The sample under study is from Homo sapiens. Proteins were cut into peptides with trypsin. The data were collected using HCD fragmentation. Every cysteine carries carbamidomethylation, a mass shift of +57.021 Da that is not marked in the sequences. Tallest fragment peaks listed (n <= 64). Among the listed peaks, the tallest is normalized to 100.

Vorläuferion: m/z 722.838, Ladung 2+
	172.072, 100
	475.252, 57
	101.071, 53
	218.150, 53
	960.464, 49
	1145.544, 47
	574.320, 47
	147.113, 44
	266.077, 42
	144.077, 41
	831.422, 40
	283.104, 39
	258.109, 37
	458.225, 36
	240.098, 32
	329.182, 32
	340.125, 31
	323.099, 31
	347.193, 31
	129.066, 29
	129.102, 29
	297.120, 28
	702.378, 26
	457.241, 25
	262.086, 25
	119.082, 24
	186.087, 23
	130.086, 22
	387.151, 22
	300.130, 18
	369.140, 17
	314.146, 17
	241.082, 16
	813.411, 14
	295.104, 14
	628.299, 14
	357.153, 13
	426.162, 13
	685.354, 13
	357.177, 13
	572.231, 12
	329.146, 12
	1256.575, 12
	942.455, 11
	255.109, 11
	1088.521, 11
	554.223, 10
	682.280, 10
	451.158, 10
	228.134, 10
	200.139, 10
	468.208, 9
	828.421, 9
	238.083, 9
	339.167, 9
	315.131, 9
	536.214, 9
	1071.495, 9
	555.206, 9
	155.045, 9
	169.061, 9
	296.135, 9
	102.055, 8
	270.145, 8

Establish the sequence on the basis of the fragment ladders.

Taking the precursor at m/z 722.838 with its charge of 2+, we get a neutral mass of 1443.661 Da.

Stepping through the y ions from the C-terminus, beginning from water plus a proton (19.018):
y1 147.113: +128.095 = K
y2 218.150: +71.037 = A
y3 347.193: +129.043 = E
y4 475.252: +128.059 = Q
y5 574.320: +99.068 = V
y6 702.378: +128.058 = Q
y7 831.422: +129.044 = E
y8 960.464: +129.042 = E
y9 1088.521: +128.057 = Q
y10 1145.544: +57.023 = G
The gap from the last y ion to the whole peptide (MH+) is 299.12, which corresponds to a gap of unknown composition

The b series goes from the N-terminus, and its starting value is a proton (1.007):
b ion 172.072: +171.065 = a gap that could be G + N
b ion 300.130: +128.058 = Q
b ion 357.153: +57.023 = G

These singly charged ions give only part of the sequence: <171.065>QGQEEQVQEAK.

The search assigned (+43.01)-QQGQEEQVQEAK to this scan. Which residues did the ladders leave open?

171.065: (+43.01)-Q, 171.064 by calculation
Whole peptide: calculated 1443.659 Da, measured 1443.661.

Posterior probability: 99%
Ions assigned: {"147.113": "y1", "218.150": "y2", "347.193": "y3", "475.252": "y4", "574.320": "y5", "702.378": "y6", "831.422": "y7", "960.464": "y8", "1088.521": "y9", "1145.544": "y10", "172.072": "b1", "300.130": "b2", "357.153": "b3", "129.102": "y1-H2O", "130.086": "y1-NH3", "200.139": "y2-H2O", "329.182": "y3-H2O", "457.241": "y4-H2O", "458.225": "y4-NH3", "685.354": "y6-NH3", "813.411": "y7-H2O", "942.455": "y8-H2O", "1071.495": "y9-NH3", "1256.575": "y11-NH3", "628.299": "y11-H2O 2+", "283.104": "b2-NH3", "340.125": "b3-NH3", "144.077": "a1", "186.087": "int(QG)", "228.134": "int(QV)", "240.098": "int(QE-H2O)", "258.109": "int(QE)", "297.120": "int(GQE-H2O)", "314.146": "int(QGQ)", "315.131": "int(GQE)", "329.146": "int(QEA)", "339.167": "int(EQV-H2O)", "357.177": "int(EQV)", "369.140": "int(QEE-H2O)", "387.151": "int(QEE)", "101.071": "Q immonium", "102.055": "E immonium"}